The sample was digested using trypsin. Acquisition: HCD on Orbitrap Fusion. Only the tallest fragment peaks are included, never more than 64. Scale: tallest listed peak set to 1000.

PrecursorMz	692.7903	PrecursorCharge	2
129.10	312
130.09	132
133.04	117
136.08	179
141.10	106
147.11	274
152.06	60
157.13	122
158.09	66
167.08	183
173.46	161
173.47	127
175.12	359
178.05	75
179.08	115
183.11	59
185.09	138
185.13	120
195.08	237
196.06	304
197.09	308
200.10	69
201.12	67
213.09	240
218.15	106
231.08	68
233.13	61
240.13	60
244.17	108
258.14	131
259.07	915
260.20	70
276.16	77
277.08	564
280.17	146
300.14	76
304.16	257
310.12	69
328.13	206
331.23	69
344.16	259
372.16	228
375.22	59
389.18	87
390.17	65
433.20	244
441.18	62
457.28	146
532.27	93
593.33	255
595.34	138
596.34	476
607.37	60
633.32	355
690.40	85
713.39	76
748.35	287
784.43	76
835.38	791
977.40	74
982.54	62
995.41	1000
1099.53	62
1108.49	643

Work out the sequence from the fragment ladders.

In neutral form, the 2+ precursor at m/z 692.7903 has a mass of 1383.566 Da.

Stepping through the y ions from the C-terminus, beginning from water plus a proton (19.018):
y1 175.12: +156.10 = R
y2 304.16: +129.04 = E
y3 433.20: +129.04 = E
y4 532.27: +99.07 = V
y5 633.32: +101.05 = T
y6 748.35: +115.03 = D
y7 835.38: +87.03 = S
y8 995.41: +160.03 = C(+57.02)
y9 1108.49: +113.08 = L/I
Delta (MH+ - last y): 276.08 = perhaps E + M(+15.99) (order unknown)

b ladder as read from the N-terminus, with a proton (1.007) as the base:
b2 277.08: +276.07 = perhaps E + M(+15.99) (order unknown)
b3 390.17: +113.09 = L/I

From these steps alone: [276.07]LC[Carbamidomethyl]SDTVEER. L stands for leucine or isoleucine, which have the same mass.

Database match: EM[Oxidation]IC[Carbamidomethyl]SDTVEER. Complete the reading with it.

276.07 Da is EM[Oxidation], whose residues add up to 276.078.
The peptide's calculated mass is 1383.565 Da.

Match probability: 99%
Fragment matches:
- immonium C(cam), 133.04
- y1-NH3, 158.09
- y1, 175.12
- internal TV-H2O, 183.11
- internal TV, 201.12
- b2-CH4SO, 213.09
- b2-H2O, 259.07
- b2, 277.08
- y2, 304.16
- b3-H2O, 372.16
- b3, 390.17
- y3, 433.20
- y4, 532.27
- y5, 633.32
- y6, 748.35
- y7, 835.38
- y8-H2O, 977.40
- y8, 995.41
- y9, 1108.49